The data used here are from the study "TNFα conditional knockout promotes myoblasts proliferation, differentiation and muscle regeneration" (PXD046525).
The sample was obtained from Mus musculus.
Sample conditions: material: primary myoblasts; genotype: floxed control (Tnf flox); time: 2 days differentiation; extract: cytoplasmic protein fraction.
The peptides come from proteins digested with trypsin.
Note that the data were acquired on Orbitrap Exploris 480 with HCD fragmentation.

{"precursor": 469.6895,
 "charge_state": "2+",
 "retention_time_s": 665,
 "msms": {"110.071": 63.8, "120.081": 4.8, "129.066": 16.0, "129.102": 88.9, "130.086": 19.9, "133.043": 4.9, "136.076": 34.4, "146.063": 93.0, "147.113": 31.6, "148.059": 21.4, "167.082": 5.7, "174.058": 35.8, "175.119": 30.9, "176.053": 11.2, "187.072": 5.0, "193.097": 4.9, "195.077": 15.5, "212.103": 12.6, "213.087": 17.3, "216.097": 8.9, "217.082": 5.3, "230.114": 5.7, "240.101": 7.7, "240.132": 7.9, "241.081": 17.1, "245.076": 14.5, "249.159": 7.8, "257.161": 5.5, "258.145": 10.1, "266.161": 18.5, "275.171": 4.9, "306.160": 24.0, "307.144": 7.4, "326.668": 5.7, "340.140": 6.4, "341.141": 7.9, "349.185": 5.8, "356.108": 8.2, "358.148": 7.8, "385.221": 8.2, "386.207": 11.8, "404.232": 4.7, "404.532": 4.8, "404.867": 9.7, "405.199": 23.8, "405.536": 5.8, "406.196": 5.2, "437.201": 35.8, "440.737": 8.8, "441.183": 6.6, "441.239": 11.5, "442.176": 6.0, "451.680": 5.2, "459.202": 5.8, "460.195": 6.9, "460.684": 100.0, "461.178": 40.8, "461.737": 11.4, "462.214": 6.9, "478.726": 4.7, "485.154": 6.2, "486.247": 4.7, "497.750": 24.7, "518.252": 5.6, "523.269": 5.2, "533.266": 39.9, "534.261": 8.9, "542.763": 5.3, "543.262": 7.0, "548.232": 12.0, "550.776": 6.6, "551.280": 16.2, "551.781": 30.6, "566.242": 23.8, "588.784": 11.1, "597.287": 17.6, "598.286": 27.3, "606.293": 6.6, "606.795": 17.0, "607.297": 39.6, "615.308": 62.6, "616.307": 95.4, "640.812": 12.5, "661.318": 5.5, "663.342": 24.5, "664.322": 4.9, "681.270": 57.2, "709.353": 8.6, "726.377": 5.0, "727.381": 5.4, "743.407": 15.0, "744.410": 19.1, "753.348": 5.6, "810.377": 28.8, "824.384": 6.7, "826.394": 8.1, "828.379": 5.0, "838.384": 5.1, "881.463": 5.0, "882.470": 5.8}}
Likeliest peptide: QEDEMMR
How sure: 0.99
Other possibilities: -
Mods: none
Formula: C35H59N11O15S2
Monoisotopic mass: 937.3634 Da
Precursor error: +1.2 ppm
Cleavages seen: 5 of 6
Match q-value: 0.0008
Protein match: Actin-related protein 2/3 complex subunit 3 (Arpc3, Q9JM76)
Position in protein: 124-130
Protein's organism: Mus musculus
Precursor neutral mass: 937.364 Da
Order not shown by the fragments: Q1-E2
Marked peaks: 175.119 = y(1); 230.114 = a(2); 240.101 = b(2)-H2O; 241.081 = b(2)-NH3; 306.160 = y(2); 341.141 = y(5) 2+; 356.108 = b(3)-NH3; 437.201 = y(3); 460.684 = prec-H2O 2+; 461.178 = prec-NH3 2+; 485.154 = b(4)-NH3; 548.232 = y(4)-H2O; 566.242 = y(4); 681.270 = y(5)